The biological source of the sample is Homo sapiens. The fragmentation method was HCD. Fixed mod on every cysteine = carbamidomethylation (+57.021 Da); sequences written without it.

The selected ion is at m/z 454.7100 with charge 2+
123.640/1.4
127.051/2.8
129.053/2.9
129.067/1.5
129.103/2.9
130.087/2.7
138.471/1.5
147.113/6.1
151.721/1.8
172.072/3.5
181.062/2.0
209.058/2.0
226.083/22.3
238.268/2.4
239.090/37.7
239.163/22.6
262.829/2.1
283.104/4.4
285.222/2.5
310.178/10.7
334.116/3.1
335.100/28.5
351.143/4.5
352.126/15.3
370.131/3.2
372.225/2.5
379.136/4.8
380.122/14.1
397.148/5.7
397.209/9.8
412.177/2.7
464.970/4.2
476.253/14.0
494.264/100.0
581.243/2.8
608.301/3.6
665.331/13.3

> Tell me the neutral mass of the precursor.
Mass (neutral) 907.405 Da, computed as (m/z − 1.00728) × 2.

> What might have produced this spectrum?
1. ENGNPSYK (very high)

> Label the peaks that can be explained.
y1 147.113; y2 310.178; y3 397.209; y4 494.264; y5 608.301; y6 665.331; y1-H2O 129.103; y1-NH3 130.087; y4-H2O 476.253; b2-H2O 226.083; b3-H2O 283.104; b4-H2O 397.148; int. NG 172.072

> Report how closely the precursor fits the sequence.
+2.1 ppm, based on a calculated m/z of 454.7091.

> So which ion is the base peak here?
Assignment for m/z 494.264: y4, i.e. the last 4 residues (PSYK), charge 1+.

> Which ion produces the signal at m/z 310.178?
The signal at m/z 310.178 corresponds to y2, namely the last 2 residues (YK), charge 1+.

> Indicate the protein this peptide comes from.
Thioredoxin domain-containing protein 12 (TXNDC12, O95881), residues 131 to 138.